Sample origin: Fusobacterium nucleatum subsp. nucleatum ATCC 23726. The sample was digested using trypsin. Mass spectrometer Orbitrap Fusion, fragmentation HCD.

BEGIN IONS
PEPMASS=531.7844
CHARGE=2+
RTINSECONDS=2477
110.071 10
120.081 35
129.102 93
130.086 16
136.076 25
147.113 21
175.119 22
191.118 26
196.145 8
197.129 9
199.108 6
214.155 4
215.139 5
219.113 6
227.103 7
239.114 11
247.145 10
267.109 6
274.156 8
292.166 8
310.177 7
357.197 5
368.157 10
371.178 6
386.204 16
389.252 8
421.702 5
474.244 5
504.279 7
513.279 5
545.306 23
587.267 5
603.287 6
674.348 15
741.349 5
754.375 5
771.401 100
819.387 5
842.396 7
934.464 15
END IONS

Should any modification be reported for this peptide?
No modification to report.

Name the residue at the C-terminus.
Arginine, R.

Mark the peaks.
{"imm(Y)": 136.08, "y1": 175.12, "b2-H2O": 274.16, "b2": 292.17, "y6++": 386.20, "y4": 545.31, "y5": 674.35, "y6-NH3": 754.38, "y6": 771.40, "y7": 934.46}

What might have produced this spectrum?
- KYPELQER, 99%

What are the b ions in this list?
b2.

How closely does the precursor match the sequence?
Referenced to the computed m/z of 531.7826, the error is +3.5 ppm.

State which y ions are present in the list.
y1, y4, y5, y6 and y7.

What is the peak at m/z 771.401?
The signal at m/z 771.401 corresponds to y6, namely the last 6 residues (PELQER), charge 1+.